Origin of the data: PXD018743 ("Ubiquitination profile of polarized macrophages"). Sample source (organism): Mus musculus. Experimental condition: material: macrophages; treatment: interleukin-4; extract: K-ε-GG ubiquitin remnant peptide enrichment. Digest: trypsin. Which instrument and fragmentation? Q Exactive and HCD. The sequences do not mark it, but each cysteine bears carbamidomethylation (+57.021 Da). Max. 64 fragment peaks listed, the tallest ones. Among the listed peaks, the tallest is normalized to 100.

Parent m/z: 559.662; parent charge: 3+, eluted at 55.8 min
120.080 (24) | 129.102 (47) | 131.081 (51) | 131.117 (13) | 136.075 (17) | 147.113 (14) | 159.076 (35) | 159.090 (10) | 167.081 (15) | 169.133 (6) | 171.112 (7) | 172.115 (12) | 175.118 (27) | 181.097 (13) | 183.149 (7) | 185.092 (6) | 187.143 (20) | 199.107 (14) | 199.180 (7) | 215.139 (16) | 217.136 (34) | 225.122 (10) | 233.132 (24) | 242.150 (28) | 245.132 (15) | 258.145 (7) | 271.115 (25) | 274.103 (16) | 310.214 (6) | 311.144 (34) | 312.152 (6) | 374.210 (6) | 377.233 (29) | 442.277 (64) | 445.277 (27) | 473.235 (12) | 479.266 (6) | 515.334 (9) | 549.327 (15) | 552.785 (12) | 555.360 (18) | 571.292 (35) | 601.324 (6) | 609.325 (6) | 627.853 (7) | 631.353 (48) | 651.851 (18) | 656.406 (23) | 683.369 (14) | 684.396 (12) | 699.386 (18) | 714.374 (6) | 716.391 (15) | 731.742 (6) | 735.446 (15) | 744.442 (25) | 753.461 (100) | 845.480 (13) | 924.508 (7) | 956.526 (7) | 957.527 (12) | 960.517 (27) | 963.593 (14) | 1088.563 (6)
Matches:
1. IQTK[+114.0429]EPLPTLPLGR	99%
Modified residues: a diglycine remnant of ubiquitin on K4
Elemental formula: C75H129N21O22
Monoisotopic mass: 1675.9621 Da
Matched intensity: 29%
Bonds covered: 7 of 13
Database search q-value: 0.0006
Protein: Serine protease HTRA2, mitochondrial (Htra2, Q9JIY5)
Position in protein: 234-247
Protein's organism: Mus musculus
Measured neutral mass: 1675.964 Da
Annotation:
| m/z | ion |
|---|---|
| 175.118 | y1 |
| 442.277 | y4 |
| 555.360 | y5 |
| 656.406 | y6 |
| 753.461 | y7 |
| 377.233 | y7++ |
| 963.593 | y9 |
| 242.150 | b2 |
| 714.374 | b5 |
| 924.508 | b7 |
| 735.446 | y7-H2O |
| 225.122 | b2-NH3 |
| 473.235 | int(TK[+114.0429]E) |
Another precursor seems to contribute: M[+15.9949]LITIMGTVKPNANR [z=3] - b3 374.210, y5 571.292, y6 699.386, y9 956.526